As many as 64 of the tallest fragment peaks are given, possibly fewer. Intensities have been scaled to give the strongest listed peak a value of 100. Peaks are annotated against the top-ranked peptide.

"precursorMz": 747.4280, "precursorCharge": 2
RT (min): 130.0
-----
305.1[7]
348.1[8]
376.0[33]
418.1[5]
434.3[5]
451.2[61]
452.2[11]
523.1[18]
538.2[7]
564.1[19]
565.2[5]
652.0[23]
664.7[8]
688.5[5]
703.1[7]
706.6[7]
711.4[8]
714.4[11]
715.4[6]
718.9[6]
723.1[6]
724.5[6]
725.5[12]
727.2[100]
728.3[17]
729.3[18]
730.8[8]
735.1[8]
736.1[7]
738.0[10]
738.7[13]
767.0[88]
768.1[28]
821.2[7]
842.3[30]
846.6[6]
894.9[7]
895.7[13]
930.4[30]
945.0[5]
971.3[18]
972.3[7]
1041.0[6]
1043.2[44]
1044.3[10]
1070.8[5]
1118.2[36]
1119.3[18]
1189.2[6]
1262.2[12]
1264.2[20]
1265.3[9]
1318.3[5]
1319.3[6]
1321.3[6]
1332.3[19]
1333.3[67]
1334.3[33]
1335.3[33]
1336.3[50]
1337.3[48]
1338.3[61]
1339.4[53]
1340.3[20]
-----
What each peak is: 451.2 [y1 +K[TMTpro]], 564.1 [y2 +I], 727.2 [y3 +Y], 842.3 [y4 +D], 652.0 [b3 +[TMTpro]-PYS], 767.0 [b4 +D], 930.4 [b5 +Y], 1043.2 [b6 +I], 738.0 [precursor-H2O 2+], 452.2 [y1 isotope], 728.3 [y3 isotope], 768.1 [b4 isotope], 1044.3 [b6 isotope]
Proposed peptide: [TMTpro]-PYSDYIK[TMTpro] (55%); else [TMTpro]-AFEDYLK[TMTpro] (10%)
Neutral mass: 1492.841 Da

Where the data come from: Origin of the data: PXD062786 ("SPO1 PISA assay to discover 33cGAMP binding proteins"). Sample source (organism): Bacillus phage SPO1. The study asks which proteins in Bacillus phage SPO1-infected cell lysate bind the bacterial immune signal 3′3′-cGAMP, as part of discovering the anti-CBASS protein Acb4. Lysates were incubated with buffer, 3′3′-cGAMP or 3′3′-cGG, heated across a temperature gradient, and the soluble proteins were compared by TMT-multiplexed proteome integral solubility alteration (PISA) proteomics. The peptides come from proteins digested with trypsin. Note that the data were acquired on Orbitrap Eclipse with CID fragmentation. MS2 resolution: low (0.5 m/z tolerance).